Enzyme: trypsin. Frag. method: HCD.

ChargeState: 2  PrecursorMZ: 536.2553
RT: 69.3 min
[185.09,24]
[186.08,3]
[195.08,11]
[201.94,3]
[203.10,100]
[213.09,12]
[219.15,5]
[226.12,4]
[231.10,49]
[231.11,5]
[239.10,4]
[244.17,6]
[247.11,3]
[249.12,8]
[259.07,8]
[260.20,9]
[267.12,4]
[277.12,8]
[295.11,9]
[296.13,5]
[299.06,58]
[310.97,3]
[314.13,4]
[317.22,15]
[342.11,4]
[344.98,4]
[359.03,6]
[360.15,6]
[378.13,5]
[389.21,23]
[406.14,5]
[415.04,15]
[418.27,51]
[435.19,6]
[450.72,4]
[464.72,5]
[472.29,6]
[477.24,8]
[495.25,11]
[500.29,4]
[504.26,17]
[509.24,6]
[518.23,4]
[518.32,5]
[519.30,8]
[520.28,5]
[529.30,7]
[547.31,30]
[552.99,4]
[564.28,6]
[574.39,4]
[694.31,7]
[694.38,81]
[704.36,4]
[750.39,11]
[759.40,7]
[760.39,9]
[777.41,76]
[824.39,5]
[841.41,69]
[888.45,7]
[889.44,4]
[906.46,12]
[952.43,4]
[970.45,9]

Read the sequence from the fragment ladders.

Converting the precursor at m/z 536.2553 (2+) to neutral mass gives 1070.496 Da.

Reading from the C-terminal end, the y series starts at water plus a proton (19.018):
y2 260.20: +241.18 = a gap, perhaps K + L/I
y3 317.22: +57.02 = G
y4 418.27: +101.05 = T
y5 547.31: +129.04 = E
y6 694.38: +147.07 = F
y7 841.41: +147.03 = M(+15.99)
y8 970.45: +129.04 = E
Mass difference, last y ion to MH+: 101.05 = T

b series, N-terminal end first, starting from the mass of a proton (1.007):
b2 231.10: +230.09 = a gap, perhaps E + T, or M + V
b3 378.13: +147.03 = M(+15.99)

Result: TEM[+15.9949]FETG(241.18 Da), incomplete where a mass is shown.

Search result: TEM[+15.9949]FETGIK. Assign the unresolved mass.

Gap 241.18 -> IK (241.179)
Total: 1070.495 Da calculated, 1070.496 Da from the precursor.

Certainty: 99%
Labelled peaks: a2 at 203.10; b2-H2O at 213.09; b2 at 231.10; internal-FE-CO at 249.12; y2 at 260.20; internal-M[+15.9949]F-CO at 267.12; internal-FE at 277.12; internal-M[+15.9949]F at 295.11; b3-CH4SO at 314.13; y3 at 317.22; b3 at 378.13; y4 at 418.27; internal-FETG at 435.19; prec-CH4SO^2+ at 504.26; y5-H2O at 529.30; y5 at 547.31; y6 at 694.38; y7-CH4SO at 777.41; y7-NH3 at 824.39; y7 at 841.41; y8-CH4SO at 906.46; y8 at 970.45